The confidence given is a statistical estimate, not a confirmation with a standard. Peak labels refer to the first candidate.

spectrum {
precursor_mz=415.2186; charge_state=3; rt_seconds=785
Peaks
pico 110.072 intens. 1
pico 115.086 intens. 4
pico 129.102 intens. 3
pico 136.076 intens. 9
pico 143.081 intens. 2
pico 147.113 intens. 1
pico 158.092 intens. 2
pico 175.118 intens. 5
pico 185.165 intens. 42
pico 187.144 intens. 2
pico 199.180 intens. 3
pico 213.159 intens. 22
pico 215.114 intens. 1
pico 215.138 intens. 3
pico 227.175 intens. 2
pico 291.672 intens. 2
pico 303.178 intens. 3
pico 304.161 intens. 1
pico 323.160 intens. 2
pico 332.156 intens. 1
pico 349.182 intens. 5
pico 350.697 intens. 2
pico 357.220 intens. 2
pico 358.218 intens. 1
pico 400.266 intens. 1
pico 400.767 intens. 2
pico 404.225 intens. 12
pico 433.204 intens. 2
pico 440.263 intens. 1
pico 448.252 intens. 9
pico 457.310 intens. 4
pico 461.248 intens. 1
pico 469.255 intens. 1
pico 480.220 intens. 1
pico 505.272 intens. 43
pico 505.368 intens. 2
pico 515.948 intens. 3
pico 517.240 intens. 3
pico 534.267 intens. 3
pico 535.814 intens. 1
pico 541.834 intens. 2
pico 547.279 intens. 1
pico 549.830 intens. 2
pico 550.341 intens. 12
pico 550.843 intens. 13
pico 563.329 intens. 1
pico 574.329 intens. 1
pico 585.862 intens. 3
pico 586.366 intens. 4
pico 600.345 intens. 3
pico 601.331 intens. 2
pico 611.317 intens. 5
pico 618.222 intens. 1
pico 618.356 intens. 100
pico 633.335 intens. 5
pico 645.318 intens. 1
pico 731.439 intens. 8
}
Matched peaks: 175.118 y1, 349.182 y3, 448.252 y4, 611.317 y5, 534.267 b5, 633.335 b6, 158.092 y1-NH3, 332.156 y3-NH3, 517.240 b5-NH3, 136.076 immonium Y
Proposed peptides: {"KAGYNVYVSSR": "good, 90%"}
Molecular formula: C55H86N16O17 | Mass error: -1.4 ppm | Backbone bonds with an ion: 5 of 10 | Source protein: ATP phosphoribosyltransferase (hisG, B2UR48) | Measured neutral mass: 1242.634 Da
Likely also present: VIITTAGR (2+), giving 213.159 b2, 303.178 y3, 404.225 y4, 505.272 y5, 618.356 y6, 731.439 y7

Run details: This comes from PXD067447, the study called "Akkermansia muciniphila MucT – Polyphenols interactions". This sample is of Akkermansia muciniphila ATCC BAA-835 origin. Sample details: strain: MucT (ATCC BAA-835); material: cells; medium: basal medium; treatment: vehicle control; time: 21 h. The protease used was trypsin. These are HCD spectra acquired on Orbitrap Exploris 480.